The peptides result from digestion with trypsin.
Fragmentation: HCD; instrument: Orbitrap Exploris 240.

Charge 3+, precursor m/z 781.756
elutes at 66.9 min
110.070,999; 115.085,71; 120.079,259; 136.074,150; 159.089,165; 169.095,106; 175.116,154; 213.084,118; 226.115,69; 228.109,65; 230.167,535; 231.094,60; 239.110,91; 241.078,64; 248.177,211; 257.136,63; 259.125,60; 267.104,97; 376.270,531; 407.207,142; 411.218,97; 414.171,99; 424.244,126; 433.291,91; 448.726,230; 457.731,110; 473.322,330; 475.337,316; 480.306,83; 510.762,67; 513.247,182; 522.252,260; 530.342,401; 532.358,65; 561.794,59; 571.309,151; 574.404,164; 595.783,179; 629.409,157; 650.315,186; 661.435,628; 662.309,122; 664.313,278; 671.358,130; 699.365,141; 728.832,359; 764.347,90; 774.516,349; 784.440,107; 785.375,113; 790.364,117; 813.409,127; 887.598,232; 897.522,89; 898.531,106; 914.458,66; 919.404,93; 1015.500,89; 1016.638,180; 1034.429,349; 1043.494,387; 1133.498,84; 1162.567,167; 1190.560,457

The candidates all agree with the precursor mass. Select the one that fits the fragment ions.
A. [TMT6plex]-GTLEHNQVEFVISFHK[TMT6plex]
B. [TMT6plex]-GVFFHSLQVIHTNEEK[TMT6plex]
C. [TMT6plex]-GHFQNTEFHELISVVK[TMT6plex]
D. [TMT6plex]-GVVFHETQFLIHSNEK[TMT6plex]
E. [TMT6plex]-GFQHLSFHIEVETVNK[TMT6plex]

Option C, [TMT6plex]-GHFQNTEFHELISVVK[TMT6plex].

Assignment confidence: firm, 99%
What each peak is: immonium H = 110.070, y4 = 661.435, cleaved tag = 230.167, y1 = 376.270, b8 = 1190.560, b7 = 1043.494, b10(2+) = 728.832, y5 = 774.516, y2 = 475.337, b9(2+) = 664.313, b7(2+) = 522.252, immonium F = 120.079, y6 = 887.598, b6-H2O(2+) = 448.726, b7-H2O(2+) = 513.247, y7 = 1016.638, b8(2+) = 595.783, a8 = 1162.567, y3 = 574.404, b3 = 571.309, b5(2+) = 407.207, b4 = 699.365, b5 = 813.409, b2 = 424.244, internal TE-H2O = 213.084, b11(2+) = 785.375, b6(2+) = 457.731, internal EFH = 414.171, internal HE = 267.104, internal HE-CO = 239.110, a7 = 1015.500, b6 = 914.458, internal TE = 231.094